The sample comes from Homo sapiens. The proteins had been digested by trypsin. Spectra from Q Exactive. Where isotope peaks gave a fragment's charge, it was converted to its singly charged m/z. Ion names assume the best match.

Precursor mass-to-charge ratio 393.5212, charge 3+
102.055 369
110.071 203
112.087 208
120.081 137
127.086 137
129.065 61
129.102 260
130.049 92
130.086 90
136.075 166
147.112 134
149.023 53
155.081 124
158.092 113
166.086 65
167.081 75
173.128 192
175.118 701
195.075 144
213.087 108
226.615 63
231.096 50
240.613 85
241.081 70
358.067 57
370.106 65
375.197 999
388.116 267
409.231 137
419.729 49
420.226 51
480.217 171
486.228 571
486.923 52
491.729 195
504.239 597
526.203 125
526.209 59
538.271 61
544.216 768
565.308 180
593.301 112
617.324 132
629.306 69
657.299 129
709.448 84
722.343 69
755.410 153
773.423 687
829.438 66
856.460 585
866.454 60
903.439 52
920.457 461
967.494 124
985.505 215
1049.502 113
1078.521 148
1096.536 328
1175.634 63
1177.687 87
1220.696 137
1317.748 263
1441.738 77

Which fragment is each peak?
175.118  y1
375.197  y3
504.239  y4
617.324  y5
773.423  y6
920.457  y7
1049.502  y8
158.092  y1-NH3
486.228  y4-H2O
755.410  y6-H2O
856.460  y7-CH4SO
903.439  y7-NH3
985.505  y8-CH4SO
241.081  b2-H2O
388.116  b3-H2O
544.216  b4-H2O
657.299  b5-H2O
102.055  a1
231.096  a2
112.087  Imm-R-NH3

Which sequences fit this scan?
EEM[+15.9949]RLEAER
Match confidence: 99%

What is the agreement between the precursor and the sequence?
The mass error is +1.7 ppm, as the calculated m/z is 393.5205.

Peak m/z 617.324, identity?
m/z 617.324: y5, the last 5 residues (LEAER), charge 1+.

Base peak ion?
m/z 375.197 is labelled y3, which refers to the last 3 residues (AER), charge 1+.